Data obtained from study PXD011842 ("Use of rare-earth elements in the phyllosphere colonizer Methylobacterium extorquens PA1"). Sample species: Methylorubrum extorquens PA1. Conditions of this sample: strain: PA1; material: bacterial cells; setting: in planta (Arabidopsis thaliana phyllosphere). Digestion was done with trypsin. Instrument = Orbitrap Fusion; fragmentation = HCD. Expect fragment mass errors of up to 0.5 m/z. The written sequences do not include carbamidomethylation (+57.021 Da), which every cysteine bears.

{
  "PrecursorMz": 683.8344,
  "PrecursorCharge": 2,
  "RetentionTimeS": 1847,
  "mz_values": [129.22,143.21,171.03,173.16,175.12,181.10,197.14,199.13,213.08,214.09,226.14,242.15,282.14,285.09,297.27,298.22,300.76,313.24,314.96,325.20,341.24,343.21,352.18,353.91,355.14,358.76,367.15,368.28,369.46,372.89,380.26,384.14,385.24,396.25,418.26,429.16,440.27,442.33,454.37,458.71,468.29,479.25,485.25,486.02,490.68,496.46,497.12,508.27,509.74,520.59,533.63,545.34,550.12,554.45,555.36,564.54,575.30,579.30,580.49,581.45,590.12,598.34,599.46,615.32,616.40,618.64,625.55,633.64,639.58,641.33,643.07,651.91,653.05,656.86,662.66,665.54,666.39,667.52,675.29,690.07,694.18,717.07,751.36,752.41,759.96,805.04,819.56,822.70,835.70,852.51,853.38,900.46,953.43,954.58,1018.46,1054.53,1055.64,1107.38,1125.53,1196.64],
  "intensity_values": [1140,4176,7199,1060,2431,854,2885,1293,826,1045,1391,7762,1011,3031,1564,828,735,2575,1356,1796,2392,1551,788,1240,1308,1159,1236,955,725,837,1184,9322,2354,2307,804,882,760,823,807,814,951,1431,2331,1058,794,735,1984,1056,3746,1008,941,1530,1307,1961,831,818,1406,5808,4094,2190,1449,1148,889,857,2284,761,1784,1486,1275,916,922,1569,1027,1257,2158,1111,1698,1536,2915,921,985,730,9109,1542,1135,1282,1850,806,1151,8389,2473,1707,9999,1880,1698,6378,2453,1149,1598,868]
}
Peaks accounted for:
- 175.12: y1
- 508.27: y4
- 579.30: y5
- 751.36: y7
- 852.51: y8
- 953.43: y9
- 1054.53: y10
- 1125.53: y11
- 1196.64: y12
- 171.03: b2
- 242.15: b3
- 313.24: b4
- 616.40: b7
- 396.25: b5-18
- 598.34: b7-18
- 143.21: a2
- 214.09: a3
- 752.41: y7+i
- 853.38: y8+i
- 954.58: y9+i
- 1055.64: y10+i
Match: VAAATTTGDAGFER (99%)
Elemental formula: C57H91N17O22
Error: +1.3 ppm
Intensity explained: 42%
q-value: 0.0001
Protein: Inosine-5'-monophosphate dehydrogenase (guaB, A0A1S1P243)
Protein positions: 228-241
Order not shown by the fragments: V1-A2, G8-D9, G11-E13